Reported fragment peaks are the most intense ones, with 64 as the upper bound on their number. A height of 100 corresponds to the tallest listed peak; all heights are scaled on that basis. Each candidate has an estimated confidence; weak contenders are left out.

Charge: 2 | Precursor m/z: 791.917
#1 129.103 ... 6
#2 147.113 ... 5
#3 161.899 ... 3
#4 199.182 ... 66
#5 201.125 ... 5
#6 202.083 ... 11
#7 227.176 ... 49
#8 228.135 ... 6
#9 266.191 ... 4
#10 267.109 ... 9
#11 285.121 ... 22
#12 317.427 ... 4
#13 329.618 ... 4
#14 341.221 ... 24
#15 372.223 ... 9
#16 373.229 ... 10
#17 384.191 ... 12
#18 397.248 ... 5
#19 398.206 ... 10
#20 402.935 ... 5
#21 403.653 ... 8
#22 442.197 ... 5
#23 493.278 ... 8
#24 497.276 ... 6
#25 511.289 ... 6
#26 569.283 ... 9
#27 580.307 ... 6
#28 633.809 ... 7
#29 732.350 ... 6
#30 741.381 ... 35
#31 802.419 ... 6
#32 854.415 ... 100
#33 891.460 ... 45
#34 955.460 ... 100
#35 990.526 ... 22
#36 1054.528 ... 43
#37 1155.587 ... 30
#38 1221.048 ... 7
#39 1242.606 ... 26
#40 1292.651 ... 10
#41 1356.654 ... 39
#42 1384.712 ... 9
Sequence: IINSTVTPNM[Oxidation]TFTK, probability 99%
Theoretical neutral mass: 1581.8072 Da
From protein: Homer protein homolog 3 (HOMER3, Q9NSC5)
Protein's organism: Homo sapiens
Observed mass: 1581.819 Da
Stretches of unproven order: P8-T13
What each peak is: 854.42 y7; 955.46 y8; 199.18 a2; 227.18 b2; 891.46 y8-CH4SO; 1054.53 y9; 1356.65 y12; 1155.59 y10; 1242.61 y11; 341.22 b3; 990.53 y9-CH4SO; 202.08 internal NS; 1292.65 y12-CH4SO; 569.28 y10-H2O 2+; 129.10 y1-H2O; 511.29 b5-H2O; 228.14 internal IN; 147.11 y1; 201.13 internal TV

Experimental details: Taxonomy: Homo sapiens. The spectra were recorded with HCD fragmentation.